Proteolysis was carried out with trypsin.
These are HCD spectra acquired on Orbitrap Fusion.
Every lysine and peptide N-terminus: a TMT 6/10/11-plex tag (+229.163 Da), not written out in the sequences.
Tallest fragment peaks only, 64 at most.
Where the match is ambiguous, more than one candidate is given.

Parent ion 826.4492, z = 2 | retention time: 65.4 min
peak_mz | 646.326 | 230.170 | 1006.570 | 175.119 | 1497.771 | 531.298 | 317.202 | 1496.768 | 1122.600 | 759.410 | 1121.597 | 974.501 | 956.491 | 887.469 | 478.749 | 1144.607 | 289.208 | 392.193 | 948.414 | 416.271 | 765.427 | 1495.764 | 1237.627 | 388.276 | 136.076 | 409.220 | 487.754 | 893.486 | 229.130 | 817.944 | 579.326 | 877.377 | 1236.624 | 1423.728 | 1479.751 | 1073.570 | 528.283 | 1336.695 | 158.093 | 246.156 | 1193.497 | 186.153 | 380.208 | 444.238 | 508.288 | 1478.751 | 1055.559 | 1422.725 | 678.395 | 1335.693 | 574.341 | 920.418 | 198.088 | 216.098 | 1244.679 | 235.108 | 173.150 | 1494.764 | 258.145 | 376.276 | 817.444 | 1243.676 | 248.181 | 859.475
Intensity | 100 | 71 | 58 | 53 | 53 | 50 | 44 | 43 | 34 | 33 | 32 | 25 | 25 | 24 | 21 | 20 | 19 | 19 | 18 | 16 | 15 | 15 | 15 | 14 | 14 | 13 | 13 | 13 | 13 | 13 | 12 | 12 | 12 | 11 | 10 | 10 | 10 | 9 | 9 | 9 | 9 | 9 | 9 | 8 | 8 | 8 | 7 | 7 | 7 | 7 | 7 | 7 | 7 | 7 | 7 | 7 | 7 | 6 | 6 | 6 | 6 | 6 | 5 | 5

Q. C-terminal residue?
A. Arginine (R).

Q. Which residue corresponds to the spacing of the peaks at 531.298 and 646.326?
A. The gap comes to 115.028. The residue that fits is aspartate (D), residue mass 115.027.

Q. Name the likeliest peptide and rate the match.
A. SVDDLQSVAVYAR (almost certain, 99%)

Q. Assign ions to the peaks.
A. 646.326 = b4 | 230.170 = cleaved tag | 1006.570 = y9 | 175.119 = y1 | 531.298 = b3 | 317.202 = b1 | 1122.600 = y10 isotope | 759.410 = b5 | 1121.597 = y10 | 974.501 = b7 | 956.491 = b7-H2O | 887.469 = b6 | 1144.607 = b9 | 289.208 = a1 | 392.193 = y3-NH3 | 416.271 = b2 | 765.427 = y7 | 1237.627 = y11 isotope | 388.276 = a2 | 136.076 = imm Y | 409.220 = y3 | 893.486 = y8 | 229.130 = y2-NH3 | 579.326 = y5 | 1236.624 = y11 | 1073.570 = b8 | 1336.695 = y12 isotope | 158.093 = y1-NH3 | 246.156 = y2 | 508.288 = y4 | 1055.559 = b8-H2O | 678.395 = y6 | 1335.693 = y12 | 198.088 = int(QS-H2O) | 216.098 = int(QS) | 1244.679 = b10 isotope | 235.108 = int(YA) | 258.145 = int(SVA) | 817.444 = prec-H2O++ | 1243.676 = b10 | 859.475 = a6